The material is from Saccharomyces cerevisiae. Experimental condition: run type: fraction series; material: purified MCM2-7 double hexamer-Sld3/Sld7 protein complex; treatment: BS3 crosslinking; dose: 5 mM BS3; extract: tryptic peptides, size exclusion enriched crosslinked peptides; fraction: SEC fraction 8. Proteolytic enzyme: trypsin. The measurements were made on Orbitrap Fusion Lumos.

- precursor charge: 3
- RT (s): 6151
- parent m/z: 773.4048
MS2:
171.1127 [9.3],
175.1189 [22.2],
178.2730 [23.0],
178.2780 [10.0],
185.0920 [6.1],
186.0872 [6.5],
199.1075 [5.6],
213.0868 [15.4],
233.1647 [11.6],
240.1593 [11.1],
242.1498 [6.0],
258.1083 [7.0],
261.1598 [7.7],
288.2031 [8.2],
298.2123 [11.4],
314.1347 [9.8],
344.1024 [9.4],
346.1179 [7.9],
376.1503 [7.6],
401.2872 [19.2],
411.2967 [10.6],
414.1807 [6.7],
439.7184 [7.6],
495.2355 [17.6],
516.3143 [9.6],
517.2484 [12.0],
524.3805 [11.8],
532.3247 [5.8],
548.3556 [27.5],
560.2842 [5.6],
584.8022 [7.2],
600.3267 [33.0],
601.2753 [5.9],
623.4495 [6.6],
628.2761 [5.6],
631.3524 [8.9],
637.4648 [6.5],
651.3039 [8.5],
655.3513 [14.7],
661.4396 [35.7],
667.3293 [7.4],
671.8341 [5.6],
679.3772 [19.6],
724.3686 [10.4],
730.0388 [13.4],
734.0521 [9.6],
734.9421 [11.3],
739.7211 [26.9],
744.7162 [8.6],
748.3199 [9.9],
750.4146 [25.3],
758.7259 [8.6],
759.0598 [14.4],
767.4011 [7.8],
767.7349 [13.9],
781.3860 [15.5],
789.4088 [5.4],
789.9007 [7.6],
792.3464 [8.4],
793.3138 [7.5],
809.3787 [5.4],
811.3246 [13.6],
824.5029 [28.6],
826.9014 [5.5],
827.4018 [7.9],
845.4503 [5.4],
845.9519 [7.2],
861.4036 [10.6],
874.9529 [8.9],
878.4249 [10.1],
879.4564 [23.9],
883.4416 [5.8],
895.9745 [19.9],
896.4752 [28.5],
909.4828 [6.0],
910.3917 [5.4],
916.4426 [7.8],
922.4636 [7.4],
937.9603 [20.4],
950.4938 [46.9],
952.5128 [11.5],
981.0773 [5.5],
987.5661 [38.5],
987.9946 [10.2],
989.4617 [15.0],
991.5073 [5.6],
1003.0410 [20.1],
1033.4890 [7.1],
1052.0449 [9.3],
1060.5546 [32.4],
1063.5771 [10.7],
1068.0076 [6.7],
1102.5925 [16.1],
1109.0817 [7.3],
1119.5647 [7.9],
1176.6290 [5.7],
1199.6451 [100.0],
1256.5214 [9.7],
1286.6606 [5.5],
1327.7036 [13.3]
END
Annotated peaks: none
Shortlist: no peptide assigned